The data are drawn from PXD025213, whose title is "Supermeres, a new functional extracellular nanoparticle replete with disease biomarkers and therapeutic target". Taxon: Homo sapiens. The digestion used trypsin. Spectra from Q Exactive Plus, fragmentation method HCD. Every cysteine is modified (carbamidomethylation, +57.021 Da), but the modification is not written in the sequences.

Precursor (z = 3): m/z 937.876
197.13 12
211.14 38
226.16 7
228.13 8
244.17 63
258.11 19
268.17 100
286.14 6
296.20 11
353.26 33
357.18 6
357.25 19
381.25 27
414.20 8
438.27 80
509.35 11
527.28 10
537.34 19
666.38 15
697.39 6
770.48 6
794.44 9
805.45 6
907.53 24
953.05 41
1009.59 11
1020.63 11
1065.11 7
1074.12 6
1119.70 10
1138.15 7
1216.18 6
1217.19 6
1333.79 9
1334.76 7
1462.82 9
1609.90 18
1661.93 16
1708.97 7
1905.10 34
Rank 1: (+26)-ALGLGVEQLPVVFEDVVLHQATILPK
Match confidence: probable, 90%
Other contenders: none found
Modifications: an acetaldehyde adduct on the N-terminus; Source protein: Fatty acid synthase (FASN, P49327); Organism: Homo sapiens; Precursor neutral mass: 2810.606 Da; Stretches of unproven order: A1-L2, P10-V11, D15-V16, Q20-I23, P25-K26
Peak identities: 268.17 -> b(3); 438.27 -> b(5); 244.17 -> y(2); 953.05 -> y(17)++; 211.14 -> b(2); 1905.10 -> b(18); 353.26 -> a(4); 381.25 -> b(4); 907.53 -> b(9); 357.25 -> y(3); 258.11 -> internal-EQ; 537.34 -> b(6); 1609.90 -> y(14); 666.38 -> b(7); 197.13 -> internal-PV; 296.20 -> internal-PVV; 509.35 -> a(6); 1020.63 -> y(9); 1009.59 -> y(18)++; 1119.70 -> y(10); 1462.82 -> y(13); 1333.79 -> y(12); 794.44 -> b(8); 228.13 -> internal-GLG; 414.20 -> internal-GVEQ; 1708.97 -> y(15); 1138.15 -> y(20)++; 226.16 -> y(2)-H2O; 1065.11 -> y(19)-NH3++; 357.18 -> internal-VEQ; 805.45 -> y(14)++; 286.14 -> internal-GVE; 1216.18 -> y(22)++; 770.48 -> y(7)